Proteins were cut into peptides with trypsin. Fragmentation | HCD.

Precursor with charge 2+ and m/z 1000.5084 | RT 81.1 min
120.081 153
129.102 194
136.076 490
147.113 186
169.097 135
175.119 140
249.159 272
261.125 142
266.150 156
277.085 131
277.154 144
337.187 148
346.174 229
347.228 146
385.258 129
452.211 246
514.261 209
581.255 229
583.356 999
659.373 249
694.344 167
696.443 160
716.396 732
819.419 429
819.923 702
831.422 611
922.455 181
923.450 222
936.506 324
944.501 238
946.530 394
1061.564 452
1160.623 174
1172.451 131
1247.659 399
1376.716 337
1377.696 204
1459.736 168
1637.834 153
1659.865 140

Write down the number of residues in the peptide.
Its length is 17 residues.

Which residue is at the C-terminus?
The residue is arginine (R).

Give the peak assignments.
136.076 immonium Y; 175.119 y1; 249.159 a2; 277.154 b2; 346.174 b3-H2O; 385.258 y3; 583.356 y5; 696.443 y6; 946.530 y8; 1061.564 y9; 1160.623 y10; 1247.659 y11; 1376.716 y12; 1459.736 y13-CH4SO; 1659.865 y15-CH4SO

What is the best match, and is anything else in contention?
IYSLM(ox)ESVDSYIPTPIR, probability 99%

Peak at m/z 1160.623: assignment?
Assignment for m/z 1160.623: y10, i.e. the last 10 residues (VDSYIPTPIR), charge 1+.

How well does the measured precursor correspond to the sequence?
A theoretical m/z of 1000.5059 puts the error at +2.5 ppm.

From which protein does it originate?
Elongation factor Tu (tufA, A0A6B7IKU5, Scytosiphon promiscuus), residues 199 to 215.